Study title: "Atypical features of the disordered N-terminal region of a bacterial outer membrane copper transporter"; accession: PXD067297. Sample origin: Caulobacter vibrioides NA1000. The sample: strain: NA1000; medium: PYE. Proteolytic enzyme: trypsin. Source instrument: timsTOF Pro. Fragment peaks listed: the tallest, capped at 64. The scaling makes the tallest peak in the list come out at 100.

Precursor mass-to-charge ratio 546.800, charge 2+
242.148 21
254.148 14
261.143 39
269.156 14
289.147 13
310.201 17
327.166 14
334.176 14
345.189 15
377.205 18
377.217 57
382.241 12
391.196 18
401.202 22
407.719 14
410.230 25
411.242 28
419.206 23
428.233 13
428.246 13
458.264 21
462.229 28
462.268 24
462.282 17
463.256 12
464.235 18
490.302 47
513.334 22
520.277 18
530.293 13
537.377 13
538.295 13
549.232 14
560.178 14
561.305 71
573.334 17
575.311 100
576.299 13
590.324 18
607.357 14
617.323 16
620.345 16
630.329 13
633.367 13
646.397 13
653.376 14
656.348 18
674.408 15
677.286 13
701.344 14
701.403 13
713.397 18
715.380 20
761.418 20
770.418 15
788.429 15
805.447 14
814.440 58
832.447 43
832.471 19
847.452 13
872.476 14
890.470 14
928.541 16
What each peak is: y2 (261.143) | y4 (419.206) | b3 (242.148) | b6 (575.311) | b9 (832.447) | y4-H2O (401.202) | y9-H2O (890.470) | b8-H2O (713.397) | b9-H2O (814.440) | precursor-NH3^2 (538.295) | int GYLG (391.196)
Candidates, best first: {"AIGYLGVGTIE": "toss-up, 50%"}
Observed mass: 1091.585 Da